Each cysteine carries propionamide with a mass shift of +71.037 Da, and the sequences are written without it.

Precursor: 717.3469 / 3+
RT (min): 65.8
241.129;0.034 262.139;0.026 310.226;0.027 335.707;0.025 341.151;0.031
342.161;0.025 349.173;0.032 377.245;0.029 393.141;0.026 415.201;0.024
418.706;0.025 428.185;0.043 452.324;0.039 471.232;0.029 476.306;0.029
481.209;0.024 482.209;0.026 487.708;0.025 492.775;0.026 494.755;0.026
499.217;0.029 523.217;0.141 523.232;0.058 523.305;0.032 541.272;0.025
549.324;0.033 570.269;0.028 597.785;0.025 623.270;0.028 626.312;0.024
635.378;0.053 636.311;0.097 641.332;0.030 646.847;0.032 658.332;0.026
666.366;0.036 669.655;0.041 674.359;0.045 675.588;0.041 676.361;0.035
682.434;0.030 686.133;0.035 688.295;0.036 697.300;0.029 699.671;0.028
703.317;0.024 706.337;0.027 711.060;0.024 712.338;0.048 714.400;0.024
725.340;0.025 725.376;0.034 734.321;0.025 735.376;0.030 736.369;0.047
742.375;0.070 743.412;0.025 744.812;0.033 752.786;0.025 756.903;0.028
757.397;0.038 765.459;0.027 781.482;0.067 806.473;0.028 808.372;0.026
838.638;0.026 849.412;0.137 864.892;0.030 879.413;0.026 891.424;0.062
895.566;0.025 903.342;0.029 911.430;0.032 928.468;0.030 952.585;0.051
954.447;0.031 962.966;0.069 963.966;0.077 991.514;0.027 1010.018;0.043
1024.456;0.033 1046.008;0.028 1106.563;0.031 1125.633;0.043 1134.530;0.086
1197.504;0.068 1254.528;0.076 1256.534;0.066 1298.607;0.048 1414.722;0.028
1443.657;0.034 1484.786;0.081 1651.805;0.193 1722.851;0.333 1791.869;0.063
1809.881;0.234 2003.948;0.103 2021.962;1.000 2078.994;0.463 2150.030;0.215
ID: AGPDSAGIALYSHEDVCVFK
P(correct): 0.90
Not ruled out: none in contention
Mods: only the fixed ones
Bonds covered: 9 of 19
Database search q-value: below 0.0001
Protein: Histone-arginine methyltransferase CARM1 (CARM1, Q86X55)
Protein's organism: Homo sapiens
Neutral mass: 2149.019 Da
Ions assigned: 341.151 (b4), 428.185 (b5), 481.209 (b6-H2O), 499.217 (b6), 666.366 (y5), 954.447 (y17-NH3++), 962.966 (y17++), 1134.530 (y9), 1651.805 (y14), 1722.851 (y15), 1791.869 (y16-H2O), 1809.881 (y16), 2003.948 (b19), 2021.962 (y18), 2078.994 (y19), 2150.030 (p)

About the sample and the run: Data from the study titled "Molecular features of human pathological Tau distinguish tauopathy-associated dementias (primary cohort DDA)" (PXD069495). Biological source: Homo sapiens. Conditions of this sample: material: cerebral cortex; clinical group: chronic traumatic encephalopathy; extract: sarkosyl-insoluble fraction. The proteins were cleaved with trypsin. Recorded on timsTOF Pro.